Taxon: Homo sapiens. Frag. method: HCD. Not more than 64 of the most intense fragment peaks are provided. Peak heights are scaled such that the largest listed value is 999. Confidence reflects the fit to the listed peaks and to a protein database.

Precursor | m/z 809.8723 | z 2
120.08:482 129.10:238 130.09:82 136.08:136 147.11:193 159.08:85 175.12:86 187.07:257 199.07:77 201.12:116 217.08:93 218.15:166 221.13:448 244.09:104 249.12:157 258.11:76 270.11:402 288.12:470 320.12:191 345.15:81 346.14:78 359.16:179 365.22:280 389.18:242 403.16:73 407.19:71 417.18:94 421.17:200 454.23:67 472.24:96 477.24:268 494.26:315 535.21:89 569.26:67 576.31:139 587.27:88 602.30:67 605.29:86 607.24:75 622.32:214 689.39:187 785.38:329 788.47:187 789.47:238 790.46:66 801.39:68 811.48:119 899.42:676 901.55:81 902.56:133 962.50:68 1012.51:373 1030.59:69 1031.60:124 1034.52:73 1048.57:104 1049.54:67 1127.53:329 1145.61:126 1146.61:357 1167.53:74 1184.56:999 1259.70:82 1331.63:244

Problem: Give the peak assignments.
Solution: y1 +K 147.11, y2 +A 218.15, y3 +F 365.22, y4 +E 494.26, y5 +Q 622.32, y6 +Y 785.38, y7 +N 899.42, y8 +I 1012.51, y9 +D 1127.53, y10 +G 1184.56, y11 +F 1331.63, b2 +AD 187.07, b3 +T 288.12, b6 +FGD 607.24, y1-H2O 129.10, y1-NH3 130.09, y2-NH3 201.12, y5-NH3 605.29, y10-NH3 1167.53, b3-H2O 270.11, b4-H2O 417.18, a2 159.08, internal-DT-H2O 199.07, internal-DT 217.08, internal-TF-CO 221.13, internal-TF 249.12, internal-QE 258.11, internal-FGD 320.12, internal-YQE-H2O 403.16, internal-YQE 421.17, internal-NYQE 535.21, imm F 120.08, imm Y 136.08

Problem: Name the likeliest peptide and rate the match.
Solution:
#1 ADTFGDINYQEFAK: firm

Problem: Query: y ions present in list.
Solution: y1, y2, y3, y4, y5, y6, y7, y8, y9, y10 and y11.

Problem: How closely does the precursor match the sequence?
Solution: The m/z should be 809.8728 in theory, so the error is -0.7 ppm.